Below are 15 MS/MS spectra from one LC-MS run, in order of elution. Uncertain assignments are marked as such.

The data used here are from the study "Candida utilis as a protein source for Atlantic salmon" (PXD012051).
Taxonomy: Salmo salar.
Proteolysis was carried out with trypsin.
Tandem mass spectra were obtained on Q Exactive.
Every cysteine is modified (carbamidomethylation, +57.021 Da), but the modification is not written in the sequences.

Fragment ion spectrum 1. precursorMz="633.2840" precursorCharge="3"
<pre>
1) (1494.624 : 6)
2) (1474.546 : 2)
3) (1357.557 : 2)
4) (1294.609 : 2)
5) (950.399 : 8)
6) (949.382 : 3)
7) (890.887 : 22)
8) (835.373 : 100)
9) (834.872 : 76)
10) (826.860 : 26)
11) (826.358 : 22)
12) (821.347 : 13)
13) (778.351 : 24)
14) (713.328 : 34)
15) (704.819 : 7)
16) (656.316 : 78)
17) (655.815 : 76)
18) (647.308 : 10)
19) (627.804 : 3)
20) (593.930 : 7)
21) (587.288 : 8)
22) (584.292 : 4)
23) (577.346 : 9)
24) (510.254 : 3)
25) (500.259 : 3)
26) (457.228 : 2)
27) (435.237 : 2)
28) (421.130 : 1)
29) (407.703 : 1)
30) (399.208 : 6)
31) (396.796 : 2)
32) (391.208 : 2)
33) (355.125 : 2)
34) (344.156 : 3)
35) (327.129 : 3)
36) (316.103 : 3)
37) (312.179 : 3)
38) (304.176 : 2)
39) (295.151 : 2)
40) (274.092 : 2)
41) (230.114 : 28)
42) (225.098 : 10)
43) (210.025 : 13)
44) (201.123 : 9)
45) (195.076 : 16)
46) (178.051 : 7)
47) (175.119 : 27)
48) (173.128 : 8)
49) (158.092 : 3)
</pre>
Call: no peptide assigned

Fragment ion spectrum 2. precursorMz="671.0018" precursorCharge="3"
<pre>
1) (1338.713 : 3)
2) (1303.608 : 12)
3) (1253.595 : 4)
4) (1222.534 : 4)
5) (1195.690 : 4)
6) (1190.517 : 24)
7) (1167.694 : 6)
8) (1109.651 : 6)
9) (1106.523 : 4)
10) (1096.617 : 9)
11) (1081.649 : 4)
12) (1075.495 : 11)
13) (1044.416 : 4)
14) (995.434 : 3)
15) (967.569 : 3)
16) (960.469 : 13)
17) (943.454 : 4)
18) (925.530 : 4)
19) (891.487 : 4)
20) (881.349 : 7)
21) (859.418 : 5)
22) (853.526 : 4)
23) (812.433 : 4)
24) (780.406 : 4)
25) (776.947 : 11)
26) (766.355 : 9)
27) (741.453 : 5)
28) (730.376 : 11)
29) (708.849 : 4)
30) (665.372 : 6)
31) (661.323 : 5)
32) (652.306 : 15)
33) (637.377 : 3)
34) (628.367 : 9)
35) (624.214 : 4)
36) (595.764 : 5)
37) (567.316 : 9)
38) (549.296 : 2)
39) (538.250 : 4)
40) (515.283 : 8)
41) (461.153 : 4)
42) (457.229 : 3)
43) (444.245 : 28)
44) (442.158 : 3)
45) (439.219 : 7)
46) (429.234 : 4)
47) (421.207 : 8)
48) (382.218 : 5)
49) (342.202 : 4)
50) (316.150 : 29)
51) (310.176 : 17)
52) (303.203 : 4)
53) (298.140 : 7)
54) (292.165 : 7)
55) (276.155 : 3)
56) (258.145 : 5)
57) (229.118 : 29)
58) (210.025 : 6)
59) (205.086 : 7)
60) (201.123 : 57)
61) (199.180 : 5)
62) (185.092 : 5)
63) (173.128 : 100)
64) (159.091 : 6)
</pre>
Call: unassigned

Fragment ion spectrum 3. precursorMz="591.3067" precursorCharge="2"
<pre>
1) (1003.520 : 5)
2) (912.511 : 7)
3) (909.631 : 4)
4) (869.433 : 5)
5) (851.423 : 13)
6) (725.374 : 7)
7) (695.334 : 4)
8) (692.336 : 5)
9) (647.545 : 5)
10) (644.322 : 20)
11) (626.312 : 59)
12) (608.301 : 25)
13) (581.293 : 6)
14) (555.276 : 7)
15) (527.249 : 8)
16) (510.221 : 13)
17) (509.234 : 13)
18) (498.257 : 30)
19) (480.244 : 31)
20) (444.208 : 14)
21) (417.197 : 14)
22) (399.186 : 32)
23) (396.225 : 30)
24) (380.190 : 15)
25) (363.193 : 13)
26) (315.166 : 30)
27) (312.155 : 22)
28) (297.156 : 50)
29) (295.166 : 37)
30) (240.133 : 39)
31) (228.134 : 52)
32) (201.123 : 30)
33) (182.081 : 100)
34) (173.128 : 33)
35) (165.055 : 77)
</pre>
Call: no peptide assigned

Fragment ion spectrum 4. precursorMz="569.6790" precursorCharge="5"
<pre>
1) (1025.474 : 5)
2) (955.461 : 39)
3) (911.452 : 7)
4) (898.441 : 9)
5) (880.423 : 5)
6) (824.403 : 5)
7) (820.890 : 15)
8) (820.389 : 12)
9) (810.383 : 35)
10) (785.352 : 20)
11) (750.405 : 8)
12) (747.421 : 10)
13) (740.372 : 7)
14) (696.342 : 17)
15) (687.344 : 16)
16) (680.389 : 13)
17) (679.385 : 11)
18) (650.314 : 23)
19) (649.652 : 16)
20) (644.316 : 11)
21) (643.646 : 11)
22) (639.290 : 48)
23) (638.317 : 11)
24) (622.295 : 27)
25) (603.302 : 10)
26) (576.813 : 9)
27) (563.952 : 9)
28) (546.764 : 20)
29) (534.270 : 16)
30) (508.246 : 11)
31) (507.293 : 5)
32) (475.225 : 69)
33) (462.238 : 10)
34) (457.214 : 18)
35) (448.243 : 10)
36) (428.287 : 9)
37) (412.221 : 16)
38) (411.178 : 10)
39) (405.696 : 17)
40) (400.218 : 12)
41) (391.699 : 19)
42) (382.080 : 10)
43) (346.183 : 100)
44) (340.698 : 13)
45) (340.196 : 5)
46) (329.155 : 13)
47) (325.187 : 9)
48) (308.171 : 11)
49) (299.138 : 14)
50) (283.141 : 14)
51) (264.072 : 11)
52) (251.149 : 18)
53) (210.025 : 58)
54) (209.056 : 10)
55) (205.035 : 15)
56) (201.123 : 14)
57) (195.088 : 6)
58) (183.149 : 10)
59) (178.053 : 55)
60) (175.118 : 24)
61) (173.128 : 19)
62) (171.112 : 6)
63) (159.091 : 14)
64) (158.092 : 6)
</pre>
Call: GDKVSWHLSGLGSEADIHGLYFEGNR (secure)
Monoisotopic mass: 2843.3627 Da
Bond coverage: 14 of 25
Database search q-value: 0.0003
Fragment assignments: 158.092 y1-NH3, 159.091 immonium W, 171.112 internal GL, 173.128 internal LS-CO, 175.118 y1, 195.088 internal HG, 201.123 internal LS, 251.149 internal HL, 283.141 b3-H2O, 308.171 internal IHG, 329.155 y3-NH3, 346.183 y3, 400.218 b4, 405.696 b7(2+), 411.178 internal SWH, 457.214 y4-H2O, 462.238 b8(2+), 475.225 y4, 534.270 b10(2+), 546.764 y9(2+), 603.302 y10(2+), 622.295 y5, 649.652 b19(3+), 687.344 b20(3+), 696.342 y12(2+), 785.352 y6, 810.383 b7, 820.389 b16(2+), 820.890 b16(2+) iso1, 880.423 y7-H2O, 898.441 y7, 955.461 y8

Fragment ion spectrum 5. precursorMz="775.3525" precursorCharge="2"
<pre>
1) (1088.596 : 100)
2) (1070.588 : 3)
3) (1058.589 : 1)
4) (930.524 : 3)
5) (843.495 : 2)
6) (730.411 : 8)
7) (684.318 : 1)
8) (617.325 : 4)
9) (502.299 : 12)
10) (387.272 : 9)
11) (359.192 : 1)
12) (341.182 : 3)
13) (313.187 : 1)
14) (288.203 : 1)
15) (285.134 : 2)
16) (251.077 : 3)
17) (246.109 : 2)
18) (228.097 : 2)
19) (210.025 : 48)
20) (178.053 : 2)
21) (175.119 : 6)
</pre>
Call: unassigned

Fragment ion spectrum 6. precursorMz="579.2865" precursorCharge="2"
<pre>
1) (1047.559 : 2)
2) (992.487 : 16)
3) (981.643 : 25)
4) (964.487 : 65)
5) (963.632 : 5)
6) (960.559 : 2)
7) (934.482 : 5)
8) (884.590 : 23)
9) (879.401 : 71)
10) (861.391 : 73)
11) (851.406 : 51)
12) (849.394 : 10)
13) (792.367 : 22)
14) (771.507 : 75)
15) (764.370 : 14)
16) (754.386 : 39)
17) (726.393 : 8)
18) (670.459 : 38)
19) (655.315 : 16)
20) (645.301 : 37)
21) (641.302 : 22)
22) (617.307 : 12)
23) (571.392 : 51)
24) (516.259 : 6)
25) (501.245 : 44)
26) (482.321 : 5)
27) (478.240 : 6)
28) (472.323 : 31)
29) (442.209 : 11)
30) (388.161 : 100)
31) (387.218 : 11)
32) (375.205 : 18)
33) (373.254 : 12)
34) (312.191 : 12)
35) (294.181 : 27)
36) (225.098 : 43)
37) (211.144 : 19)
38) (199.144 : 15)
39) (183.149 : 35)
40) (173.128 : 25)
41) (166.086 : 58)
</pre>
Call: unidentified
Seems to contain ions of: SHYIPGVPLTVVVVVR, 3+, precursor 579.01. Ions: 225.098 b2, 373.254 y3, 388.161 b3, 472.323 y4, 501.245 b4, 571.392 y5, 655.315 b6, 670.459 y6, 754.386 b7, 771.507 y7, 884.590 y8, 981.643 y9

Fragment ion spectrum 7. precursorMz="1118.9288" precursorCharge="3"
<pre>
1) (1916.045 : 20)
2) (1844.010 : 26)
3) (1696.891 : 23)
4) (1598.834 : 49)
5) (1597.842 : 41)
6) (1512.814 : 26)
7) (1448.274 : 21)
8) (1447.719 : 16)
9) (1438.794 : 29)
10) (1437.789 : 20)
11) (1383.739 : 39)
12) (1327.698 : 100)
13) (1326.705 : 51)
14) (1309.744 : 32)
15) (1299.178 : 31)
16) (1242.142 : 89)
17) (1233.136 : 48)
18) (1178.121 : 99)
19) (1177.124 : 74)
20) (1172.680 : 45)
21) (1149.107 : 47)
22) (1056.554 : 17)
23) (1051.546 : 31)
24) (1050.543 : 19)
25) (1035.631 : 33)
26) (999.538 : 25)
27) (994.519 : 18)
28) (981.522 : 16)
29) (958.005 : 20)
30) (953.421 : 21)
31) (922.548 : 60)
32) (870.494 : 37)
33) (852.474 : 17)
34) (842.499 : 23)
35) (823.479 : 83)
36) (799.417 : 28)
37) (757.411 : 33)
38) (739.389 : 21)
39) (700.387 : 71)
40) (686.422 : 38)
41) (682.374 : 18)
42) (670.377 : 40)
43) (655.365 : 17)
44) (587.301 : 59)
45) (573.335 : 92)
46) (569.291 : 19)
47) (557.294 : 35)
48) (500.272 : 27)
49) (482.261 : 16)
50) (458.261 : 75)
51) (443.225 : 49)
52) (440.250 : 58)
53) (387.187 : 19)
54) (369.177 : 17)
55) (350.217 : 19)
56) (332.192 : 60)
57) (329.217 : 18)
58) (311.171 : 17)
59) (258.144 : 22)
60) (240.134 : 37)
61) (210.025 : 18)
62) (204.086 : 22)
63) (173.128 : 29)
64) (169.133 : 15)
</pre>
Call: no peptide assigned

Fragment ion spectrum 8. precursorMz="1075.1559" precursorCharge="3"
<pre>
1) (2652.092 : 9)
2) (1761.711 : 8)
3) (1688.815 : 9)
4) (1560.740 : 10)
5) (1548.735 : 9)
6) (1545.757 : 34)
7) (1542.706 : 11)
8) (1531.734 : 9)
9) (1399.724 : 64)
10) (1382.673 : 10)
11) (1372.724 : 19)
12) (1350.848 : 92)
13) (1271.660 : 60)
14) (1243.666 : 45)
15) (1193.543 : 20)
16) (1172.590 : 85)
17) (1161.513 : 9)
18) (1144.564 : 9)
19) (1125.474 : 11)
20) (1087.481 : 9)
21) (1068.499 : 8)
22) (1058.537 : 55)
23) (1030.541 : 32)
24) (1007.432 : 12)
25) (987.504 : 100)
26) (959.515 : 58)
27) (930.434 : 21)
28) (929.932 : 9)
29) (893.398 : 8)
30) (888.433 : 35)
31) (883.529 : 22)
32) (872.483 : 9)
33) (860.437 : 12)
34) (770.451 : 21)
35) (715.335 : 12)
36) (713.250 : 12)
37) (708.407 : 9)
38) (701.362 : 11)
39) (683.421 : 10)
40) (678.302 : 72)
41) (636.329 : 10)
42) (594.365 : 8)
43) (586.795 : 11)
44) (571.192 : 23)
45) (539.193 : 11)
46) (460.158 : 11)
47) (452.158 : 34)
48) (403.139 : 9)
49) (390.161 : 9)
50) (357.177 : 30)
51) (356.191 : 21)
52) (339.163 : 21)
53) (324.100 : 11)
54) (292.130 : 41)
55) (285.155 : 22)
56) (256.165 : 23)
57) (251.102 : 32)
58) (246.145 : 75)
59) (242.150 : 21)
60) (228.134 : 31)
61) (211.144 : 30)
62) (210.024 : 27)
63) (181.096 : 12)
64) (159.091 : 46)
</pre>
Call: no confident match

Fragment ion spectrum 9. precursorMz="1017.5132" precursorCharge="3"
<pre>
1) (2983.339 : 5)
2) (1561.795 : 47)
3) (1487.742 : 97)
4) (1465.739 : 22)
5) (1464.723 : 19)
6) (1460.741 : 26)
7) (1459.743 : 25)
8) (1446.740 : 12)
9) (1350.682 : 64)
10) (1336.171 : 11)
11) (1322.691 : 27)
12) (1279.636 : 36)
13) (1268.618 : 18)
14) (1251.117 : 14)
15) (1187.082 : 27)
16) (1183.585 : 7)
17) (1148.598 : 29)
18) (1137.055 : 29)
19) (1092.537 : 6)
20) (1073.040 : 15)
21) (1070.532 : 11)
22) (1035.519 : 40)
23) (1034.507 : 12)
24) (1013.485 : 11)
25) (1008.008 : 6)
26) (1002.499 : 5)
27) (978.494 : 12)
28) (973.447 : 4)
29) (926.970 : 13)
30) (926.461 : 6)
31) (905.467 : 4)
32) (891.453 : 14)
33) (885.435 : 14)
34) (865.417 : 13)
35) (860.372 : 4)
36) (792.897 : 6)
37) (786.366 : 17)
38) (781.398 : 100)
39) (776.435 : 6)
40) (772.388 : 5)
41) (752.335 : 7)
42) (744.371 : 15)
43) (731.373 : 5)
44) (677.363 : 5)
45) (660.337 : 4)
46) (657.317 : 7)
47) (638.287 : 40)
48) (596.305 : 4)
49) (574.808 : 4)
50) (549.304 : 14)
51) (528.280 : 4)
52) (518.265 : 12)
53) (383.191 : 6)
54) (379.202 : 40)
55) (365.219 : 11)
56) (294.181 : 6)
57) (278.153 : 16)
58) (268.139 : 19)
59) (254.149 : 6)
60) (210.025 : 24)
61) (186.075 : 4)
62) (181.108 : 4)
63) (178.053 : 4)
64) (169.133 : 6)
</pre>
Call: no peptide assigned

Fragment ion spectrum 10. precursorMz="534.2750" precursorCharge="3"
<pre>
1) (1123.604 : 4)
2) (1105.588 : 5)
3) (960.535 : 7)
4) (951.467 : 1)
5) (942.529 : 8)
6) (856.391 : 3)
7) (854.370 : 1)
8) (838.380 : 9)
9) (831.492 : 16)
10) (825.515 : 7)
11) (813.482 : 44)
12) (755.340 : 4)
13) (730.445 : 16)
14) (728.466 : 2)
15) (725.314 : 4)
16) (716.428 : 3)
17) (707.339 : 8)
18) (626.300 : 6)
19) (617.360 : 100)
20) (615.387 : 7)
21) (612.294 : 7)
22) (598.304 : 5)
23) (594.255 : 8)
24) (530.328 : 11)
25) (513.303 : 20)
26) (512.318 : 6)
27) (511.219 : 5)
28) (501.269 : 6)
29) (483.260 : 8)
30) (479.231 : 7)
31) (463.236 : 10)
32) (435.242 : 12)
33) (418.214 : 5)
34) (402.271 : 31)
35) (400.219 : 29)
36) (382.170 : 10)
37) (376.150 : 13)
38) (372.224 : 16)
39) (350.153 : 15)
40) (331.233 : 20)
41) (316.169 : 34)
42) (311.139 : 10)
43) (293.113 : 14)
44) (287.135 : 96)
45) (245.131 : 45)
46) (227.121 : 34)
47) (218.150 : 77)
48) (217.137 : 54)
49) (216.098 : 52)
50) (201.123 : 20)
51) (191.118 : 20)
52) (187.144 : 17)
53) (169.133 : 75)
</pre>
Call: unknown

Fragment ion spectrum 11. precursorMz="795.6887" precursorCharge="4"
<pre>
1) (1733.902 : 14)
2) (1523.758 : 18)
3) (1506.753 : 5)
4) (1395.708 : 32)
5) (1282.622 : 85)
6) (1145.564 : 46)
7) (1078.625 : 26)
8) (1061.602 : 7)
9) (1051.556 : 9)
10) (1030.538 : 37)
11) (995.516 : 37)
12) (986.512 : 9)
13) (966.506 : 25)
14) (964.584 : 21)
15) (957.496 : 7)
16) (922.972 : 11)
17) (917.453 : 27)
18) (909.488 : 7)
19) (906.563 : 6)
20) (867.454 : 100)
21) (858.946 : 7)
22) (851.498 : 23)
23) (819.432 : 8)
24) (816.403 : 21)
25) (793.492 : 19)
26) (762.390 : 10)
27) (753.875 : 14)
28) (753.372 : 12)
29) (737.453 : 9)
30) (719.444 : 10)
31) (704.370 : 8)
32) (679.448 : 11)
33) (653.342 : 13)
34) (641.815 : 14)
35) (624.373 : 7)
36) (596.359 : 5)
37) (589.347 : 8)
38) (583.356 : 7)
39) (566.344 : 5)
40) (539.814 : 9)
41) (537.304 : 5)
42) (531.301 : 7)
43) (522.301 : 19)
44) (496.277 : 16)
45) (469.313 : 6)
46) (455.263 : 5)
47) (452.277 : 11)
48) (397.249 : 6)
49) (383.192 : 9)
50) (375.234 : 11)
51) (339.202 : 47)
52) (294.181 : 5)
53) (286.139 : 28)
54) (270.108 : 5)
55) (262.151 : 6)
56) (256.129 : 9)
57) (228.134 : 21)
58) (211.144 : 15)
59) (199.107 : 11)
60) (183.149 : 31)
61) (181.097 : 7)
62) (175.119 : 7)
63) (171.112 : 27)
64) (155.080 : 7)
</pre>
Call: IGDPIKINLNLGPTPIQIHDLTYMFLSR (secure)
Monoisotopic mass: 3178.7213 Da
Bond coverage: 24 of 27
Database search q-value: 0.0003
Fragment assignments: 155.080 internal GP, 171.112 b2, 175.119 y1, 181.097 internal PT-H2O, 183.149 internal PI-CO, 199.107 internal PT, 211.144 internal PI, 228.134 internal IN, 256.129 internal GPT, 262.151 y2, 270.108 internal GDP, 286.139 b3, 339.202 internal PIQ, 375.234 y3, 383.192 b4, 455.263 internal INLN, 469.313 internal IKIN, 496.277 b5, 522.301 y4, 531.301 b10-NH3(2+), 537.304 internal PTPIQ, 539.814 b10(2+), 589.347 internal PIQIH, 596.359 b11(2+), 624.373 b6, 641.815 y10(2+), 653.342 y5, 679.448 internal PIKINL, 704.370 internal PIQIHD, 719.444 b7-H2O, 737.453 b7, 753.875 y12-NH3(2+), 762.390 y12(2+), 816.403 y6, 851.498 b8, 858.946 y14-NH3(2+), 867.454 y14(2+), 917.453 y7, 957.496 y16-H2O(2+), 964.584 b9, 966.506 y16(2+), 1030.538 y8, 1051.556 y18(2+), 1061.602 b10-NH3, 1078.625 b10, 1145.564 y9, 1282.622 y10, 1395.708 y11, 1523.758 y12, 1733.902 y14

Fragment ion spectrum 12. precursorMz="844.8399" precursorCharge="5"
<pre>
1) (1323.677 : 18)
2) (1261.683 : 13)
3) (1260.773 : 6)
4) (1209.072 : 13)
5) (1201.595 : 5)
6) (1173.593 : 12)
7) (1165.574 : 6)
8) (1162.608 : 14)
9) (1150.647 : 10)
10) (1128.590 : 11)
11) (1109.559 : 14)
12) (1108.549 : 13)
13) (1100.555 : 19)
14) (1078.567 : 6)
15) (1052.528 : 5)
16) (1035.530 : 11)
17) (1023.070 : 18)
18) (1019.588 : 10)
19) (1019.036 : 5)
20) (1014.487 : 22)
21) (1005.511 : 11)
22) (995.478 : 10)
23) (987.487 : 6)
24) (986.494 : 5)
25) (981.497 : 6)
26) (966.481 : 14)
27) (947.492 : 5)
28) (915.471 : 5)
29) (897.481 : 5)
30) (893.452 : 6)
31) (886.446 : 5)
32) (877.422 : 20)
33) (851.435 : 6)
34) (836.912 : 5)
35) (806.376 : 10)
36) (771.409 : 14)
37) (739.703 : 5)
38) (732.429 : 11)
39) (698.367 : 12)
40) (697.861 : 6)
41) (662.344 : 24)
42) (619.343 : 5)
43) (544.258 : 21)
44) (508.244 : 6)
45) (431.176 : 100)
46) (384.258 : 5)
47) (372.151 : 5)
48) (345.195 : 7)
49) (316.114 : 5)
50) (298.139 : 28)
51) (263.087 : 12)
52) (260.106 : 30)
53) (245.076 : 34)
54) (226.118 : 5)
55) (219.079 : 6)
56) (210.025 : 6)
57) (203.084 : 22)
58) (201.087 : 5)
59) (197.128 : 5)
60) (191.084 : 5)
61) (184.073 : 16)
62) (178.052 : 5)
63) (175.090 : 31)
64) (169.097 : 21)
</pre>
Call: M[Oxidation]AGLGLYGHYVRPHVGTYLDEAITSIKVYLDKVLPAED (probable)
Monoisotopic mass: 4219.1664 Da
Bond coverage: 10 of 37
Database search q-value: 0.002
Fragment assignments: 191.084 a2, 219.079 b2, 245.076 y2-H2O, 263.087 y2, 298.139 internal PAE, 316.114 y3-H2O, 431.176 y4, 544.258 y5, 739.703 b20(3+), 886.446 y8, 986.494 b18-NH3(2+), 1100.555 b20-NH3(2+), 1162.608 y10, 1173.593 b21(2+), 1209.072 b22(2+), 1261.683 y11

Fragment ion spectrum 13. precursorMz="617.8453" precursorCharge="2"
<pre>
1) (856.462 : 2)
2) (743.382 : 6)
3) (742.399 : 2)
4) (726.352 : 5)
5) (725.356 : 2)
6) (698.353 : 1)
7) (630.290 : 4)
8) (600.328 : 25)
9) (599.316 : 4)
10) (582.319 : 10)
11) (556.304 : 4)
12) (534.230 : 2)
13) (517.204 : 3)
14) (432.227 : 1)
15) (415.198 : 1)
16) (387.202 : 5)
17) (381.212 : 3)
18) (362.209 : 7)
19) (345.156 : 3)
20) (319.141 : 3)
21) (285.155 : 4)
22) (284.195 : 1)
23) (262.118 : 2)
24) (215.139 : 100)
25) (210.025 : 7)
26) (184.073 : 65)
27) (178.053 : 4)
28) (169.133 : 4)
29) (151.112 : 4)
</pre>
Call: NTFNGILLFPV (probable)
Monoisotopic mass: 1233.6758 Da
Bond coverage: 3 of 10
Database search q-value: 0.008
Fragment assignments: 215.139 y2, 262.118 internal FN, 284.195 internal GIL, 285.155 internal NGI, 319.141 internal FNG, 345.156 b3-H2O, 362.209 y3, 432.227 internal FNGI, 517.204 b5-NH3, 534.230 b5, 630.290 b6-NH3, 742.399 b7-H2O, 743.382 b7-NH3, 856.462 b8-NH3

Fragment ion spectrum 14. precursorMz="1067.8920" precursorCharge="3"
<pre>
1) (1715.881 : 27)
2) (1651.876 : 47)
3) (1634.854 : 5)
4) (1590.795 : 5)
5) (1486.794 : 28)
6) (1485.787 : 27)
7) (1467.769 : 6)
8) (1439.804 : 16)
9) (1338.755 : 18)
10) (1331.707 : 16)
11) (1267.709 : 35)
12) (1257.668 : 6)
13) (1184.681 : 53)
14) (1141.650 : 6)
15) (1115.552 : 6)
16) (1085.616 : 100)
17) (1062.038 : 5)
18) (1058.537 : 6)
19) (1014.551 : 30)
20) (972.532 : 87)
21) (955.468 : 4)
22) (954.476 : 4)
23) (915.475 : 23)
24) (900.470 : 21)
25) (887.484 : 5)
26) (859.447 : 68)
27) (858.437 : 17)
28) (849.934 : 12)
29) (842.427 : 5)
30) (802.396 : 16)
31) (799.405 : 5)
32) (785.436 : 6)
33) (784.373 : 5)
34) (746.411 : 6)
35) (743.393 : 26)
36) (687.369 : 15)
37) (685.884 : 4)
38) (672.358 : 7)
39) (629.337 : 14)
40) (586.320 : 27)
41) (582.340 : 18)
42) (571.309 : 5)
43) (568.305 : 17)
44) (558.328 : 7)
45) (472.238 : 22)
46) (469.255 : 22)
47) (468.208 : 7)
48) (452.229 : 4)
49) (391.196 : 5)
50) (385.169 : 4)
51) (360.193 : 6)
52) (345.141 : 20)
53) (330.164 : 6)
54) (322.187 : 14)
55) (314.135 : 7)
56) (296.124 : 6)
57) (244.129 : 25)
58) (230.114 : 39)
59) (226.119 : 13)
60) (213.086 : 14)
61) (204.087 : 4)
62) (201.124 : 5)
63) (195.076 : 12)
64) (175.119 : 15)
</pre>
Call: VWVSSLEKKAEDLNSMNGQLQNEVTLLR (probable); or TQDKITDIVKDLDPDTAM[Oxidation]VLINYIFFR isolated at M+1 (outside chance)
Monoisotopic mass: 3200.6500 Da
Bond coverage: 7 of 27
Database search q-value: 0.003
Fragment assignments for the first candidate: 175.119 y1, 330.164 internal SLE, 629.337 b11(2+), 672.358 b6, 743.393 b13(2+), 849.934 y15-H2O(2+), 915.475 y16(2+), 972.532 y8, 1085.616 y9, 1115.552 b20(2+), 1257.668 b11, 1467.769 b13-H2O, 1485.787 b13, 1486.794 b13 iso1

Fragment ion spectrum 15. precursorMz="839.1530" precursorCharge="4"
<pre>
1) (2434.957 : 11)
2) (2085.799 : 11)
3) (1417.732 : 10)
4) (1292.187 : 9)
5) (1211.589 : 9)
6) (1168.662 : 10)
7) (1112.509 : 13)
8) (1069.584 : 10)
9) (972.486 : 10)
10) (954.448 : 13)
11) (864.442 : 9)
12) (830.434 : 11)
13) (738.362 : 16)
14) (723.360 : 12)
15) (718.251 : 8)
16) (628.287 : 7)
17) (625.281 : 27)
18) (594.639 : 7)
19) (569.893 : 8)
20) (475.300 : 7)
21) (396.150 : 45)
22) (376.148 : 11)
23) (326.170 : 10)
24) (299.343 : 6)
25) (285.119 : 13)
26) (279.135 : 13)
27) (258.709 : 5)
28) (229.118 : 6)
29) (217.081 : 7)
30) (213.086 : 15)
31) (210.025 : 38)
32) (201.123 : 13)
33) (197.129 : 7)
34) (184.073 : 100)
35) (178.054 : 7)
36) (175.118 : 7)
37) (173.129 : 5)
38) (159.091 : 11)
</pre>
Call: YPDLMAKWEEFFQTLKDVSASEISDFEK (probable)
Monoisotopic mass: 3352.5850 Da
Bond coverage: 7 of 27
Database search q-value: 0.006
Fragment assignments: 159.091 immonium W, 326.170 internal PDL, 376.148 b3, 625.281 y5, 738.362 y6, 954.448 y8, 972.486 y17(2+), 1112.509 y10, 1211.589 y11